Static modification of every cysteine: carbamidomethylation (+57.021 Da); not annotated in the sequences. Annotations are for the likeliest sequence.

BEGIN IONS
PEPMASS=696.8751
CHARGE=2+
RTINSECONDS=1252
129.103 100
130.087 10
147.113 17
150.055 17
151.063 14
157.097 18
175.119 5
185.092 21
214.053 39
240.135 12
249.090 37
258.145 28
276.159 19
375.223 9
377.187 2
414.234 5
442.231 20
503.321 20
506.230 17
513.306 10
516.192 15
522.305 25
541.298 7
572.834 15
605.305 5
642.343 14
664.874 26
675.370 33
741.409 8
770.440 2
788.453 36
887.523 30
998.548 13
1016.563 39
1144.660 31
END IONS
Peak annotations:
147.113,y_1 +K
276.159,y_2 +E
375.223,y_3 +V
503.321,y_4 +K
675.370,y_6 +GD
788.453,y_7 +L
887.523,y_8 +V
1016.563,y_9 +E
1144.660,y_10 +K
572.834,y_10^2+
249.090,b_2 +TM(+15.99)
377.187,b_3 +K
506.230,b_4 +E
605.305,b_5 +V
129.103,y_1-H2O
130.087,y_1-NH3
258.145,y_2-H2O
770.440,y_7-H2O
998.548,y_9-H2O
185.092,b_2-CH4SO
442.231,b_4-CH4SO
541.298,b_5-CH4SO
664.874,parent-CH4SO^2+
414.234,int(LGDK)
Likeliest peptide: TM(+15.99)KEVLGDKVEK
P(correct): 99%
Other possibilities: -
Precursor mass error: +1.9 ppm; Matched intensity: 75%; Cleavages seen: 9 of 11; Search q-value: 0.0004; Protein match: Heat shock protein 83-1 (LMXM_32_0312, E9B3L2); Location: 546-557; Precursor neutral mass: 1391.736 Da; Order taken from the database: T1-M2, G7-D8

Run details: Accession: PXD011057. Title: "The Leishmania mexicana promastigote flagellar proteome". In terms of species, the sample is from Leishmania mexicana MHOM/GT/2001/U1103. Proteins were subjected to digestion with trypsin. Spectra were acquired on Q Exactive.